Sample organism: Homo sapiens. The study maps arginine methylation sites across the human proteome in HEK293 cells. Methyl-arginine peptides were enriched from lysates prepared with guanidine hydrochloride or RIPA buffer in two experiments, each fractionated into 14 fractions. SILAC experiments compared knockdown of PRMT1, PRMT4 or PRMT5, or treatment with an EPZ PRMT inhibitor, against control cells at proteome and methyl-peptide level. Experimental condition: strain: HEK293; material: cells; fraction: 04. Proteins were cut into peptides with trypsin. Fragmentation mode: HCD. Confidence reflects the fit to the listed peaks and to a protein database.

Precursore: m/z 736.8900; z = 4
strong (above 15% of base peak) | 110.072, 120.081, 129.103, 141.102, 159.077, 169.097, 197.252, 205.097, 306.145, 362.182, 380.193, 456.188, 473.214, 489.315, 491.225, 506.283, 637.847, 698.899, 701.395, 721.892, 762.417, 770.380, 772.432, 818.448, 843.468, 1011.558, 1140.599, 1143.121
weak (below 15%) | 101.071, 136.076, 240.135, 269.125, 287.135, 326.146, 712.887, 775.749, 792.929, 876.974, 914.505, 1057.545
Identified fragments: {"imm. Q": 101.071, "imm. F": 120.081, "y1-18": 129.103, "internal-PA-28": 141.102, "internal-GT": 159.077, "internal-PA": 169.097, "b2": 205.097, "internal-PAA": 240.135, "internal-TGQ-18": 269.125, "internal-TGQ": 287.135, "b3": 306.145, "b5-18": 473.214, "y4": 489.315, "b5": 491.225, "y10^2": 506.283, "y13^2": 698.899, "y6": 701.395, "y22^3": 762.417, "y7": 772.432, "y24^3": 818.448, "y8": 843.468, "y9": 914.505, "y10": 1011.558, "y11": 1140.599, "y22^2": 1143.121}
Potential peptides:
  FGTGQPAPTAPRPPGDKKEPAAAPDSVRK selected as M+1 [probable, 85%]
  FGTGQ[+0.9840]PAPTAPRPPGDKKEPAAAPDSVRK [outside chance, 5%]
Either deamidation, or the instrument picked a heavier isotope.
Mods: none; Elemental formula: C129H207N39O40; Monoisotopic mass: 2942.5363 Da; Protein match: TAF6-like RNA polymerase II p300/CBP-associated factor-associated factor 65 kDa subunit 6L (TAF6L, Q9Y6J9); Order not fixed by the main ion series: F1-G2, G4-Q5, P6-A7, P8-D16, P24-D25, S26-K29